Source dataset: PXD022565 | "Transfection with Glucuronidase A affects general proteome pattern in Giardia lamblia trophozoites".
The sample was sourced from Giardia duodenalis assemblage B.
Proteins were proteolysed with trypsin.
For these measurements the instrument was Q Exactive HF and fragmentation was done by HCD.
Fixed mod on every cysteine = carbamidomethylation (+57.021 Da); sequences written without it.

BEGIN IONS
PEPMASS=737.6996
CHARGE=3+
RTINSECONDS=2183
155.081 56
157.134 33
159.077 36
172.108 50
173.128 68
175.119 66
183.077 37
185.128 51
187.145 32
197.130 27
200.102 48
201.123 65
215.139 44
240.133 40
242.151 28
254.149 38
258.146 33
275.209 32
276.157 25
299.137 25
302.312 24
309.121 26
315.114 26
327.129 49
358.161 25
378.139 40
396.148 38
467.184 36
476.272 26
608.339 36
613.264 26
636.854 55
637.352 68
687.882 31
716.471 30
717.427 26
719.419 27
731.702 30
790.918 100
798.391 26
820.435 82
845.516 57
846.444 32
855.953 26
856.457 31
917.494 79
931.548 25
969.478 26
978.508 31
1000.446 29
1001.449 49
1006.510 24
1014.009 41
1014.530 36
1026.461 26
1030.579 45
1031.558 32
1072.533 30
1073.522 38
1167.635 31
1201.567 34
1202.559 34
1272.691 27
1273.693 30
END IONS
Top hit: QAGSSAEPSTQHIEAGLASLEK
Match probability: 90%
Runners-up: none close
PTMs: none; Elemental formula: C92H151N27O36; Calculated monoisotopic mass: 2210.0815 Da; Precursor mass error: -2.0 ppm; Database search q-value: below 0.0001; Neutral mass: 2210.077 Da; Residues the ladder does not order: Q1-A2, G3-E7, P8-Q11, E14-A18, S19-L20, E21-K22
Matched peaks: [(172.108, "a2"), (183.077, "b2-17"), (200.102, "b2"), (242.151, "internal-AGL"), (258.146, "y2-18"), (276.157, "y2"), (327.129, "b4-17"), (476.272, "y4"), (613.264, "b7-18"), (731.702, "precursor-18^3"), (790.918, "y15^2"), (846.444, "y16-18^2"), (917.494, "y9"), (969.478, "y19-17^2"), (1006.510, "y20^2"), (1026.461, "b11-18"), (1030.579, "y10"), (1167.635, "y11")]